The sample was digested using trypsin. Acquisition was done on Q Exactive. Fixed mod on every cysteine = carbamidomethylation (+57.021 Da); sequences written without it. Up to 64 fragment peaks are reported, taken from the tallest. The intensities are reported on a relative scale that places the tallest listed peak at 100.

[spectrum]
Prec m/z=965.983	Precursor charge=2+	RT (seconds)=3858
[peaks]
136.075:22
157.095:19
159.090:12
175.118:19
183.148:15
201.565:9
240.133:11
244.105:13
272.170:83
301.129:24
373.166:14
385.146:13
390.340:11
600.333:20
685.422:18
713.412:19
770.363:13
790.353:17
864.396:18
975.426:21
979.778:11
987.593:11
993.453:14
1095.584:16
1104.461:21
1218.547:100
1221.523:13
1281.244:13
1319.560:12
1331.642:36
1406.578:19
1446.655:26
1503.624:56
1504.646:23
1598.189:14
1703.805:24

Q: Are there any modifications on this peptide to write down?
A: Negative.

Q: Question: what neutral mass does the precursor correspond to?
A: Applying (m/z − 1.00728) × 2 yields 1929.951 Da.

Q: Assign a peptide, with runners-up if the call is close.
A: KVGTVDLPQEVFGCEPR
Confidence in the match: 0.99

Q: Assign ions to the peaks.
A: y_10 at 1218.547; y_2 at 272.170; y_11 at 1331.642; y_12 at 1446.655; y_15 at 1703.805; y_8-18 at 975.426; y_9-17 at 1104.461; b_6 at 600.333; VG internal at 157.095; b_7 at 713.412; y_1 at 175.118; y_7 at 864.396; a_7 at 685.422; y_8 at 993.453

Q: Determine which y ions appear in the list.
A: y1, y2, y7, y8, y10, y11, y12 and y15.

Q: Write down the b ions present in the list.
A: b6 and b7.